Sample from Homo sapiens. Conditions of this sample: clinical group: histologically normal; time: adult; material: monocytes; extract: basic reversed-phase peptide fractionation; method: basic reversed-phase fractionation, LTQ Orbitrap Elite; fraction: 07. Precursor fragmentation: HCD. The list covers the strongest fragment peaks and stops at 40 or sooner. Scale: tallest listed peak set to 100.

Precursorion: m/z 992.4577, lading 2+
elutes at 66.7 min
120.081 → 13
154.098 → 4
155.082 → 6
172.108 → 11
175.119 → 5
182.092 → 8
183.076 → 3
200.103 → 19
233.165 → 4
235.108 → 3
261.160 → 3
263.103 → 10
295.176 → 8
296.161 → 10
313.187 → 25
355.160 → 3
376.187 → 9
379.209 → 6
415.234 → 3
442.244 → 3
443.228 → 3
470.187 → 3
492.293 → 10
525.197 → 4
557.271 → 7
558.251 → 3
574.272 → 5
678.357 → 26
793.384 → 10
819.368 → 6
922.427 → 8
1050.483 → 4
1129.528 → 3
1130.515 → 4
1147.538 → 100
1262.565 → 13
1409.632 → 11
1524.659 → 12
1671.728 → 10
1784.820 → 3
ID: QALFDFDPQEDGELGFR, confident
PTMs: none; Elemental formula: C89H126N22O30; Calculated mass: 1982.9010 Da; Observed mass: 1982.901 Da
Annotated peaks:
mz,ion
120.08,Imm-F
172.11,a2
175.12,y1
182.09,b2-H2O
183.08,b2-NH3
200.10,b2
233.17,int LF-CO
235.11,int FD-CO
261.16,int LF
263.10,int FD
295.18,b3-H2O
296.16,b3-NH3
313.19,b3
355.16,int PQE
376.19,int LFD
379.21,y3
442.24,b4-H2O
443.23,b4-NH3
470.19,int DPQE
492.29,y4
525.20,int FDFD
557.27,b5-H2O
558.25,b5-NH3
574.27,y10++
678.36,y6
793.38,y7
819.37,b7-H2O
922.43,y8
1050.48,y9
1129.53,y10-H2O
1130.52,y10-NH3
1147.54,y10
1262.57,y11
1409.63,y12
1524.66,y13
1671.73,y14
1784.82,y15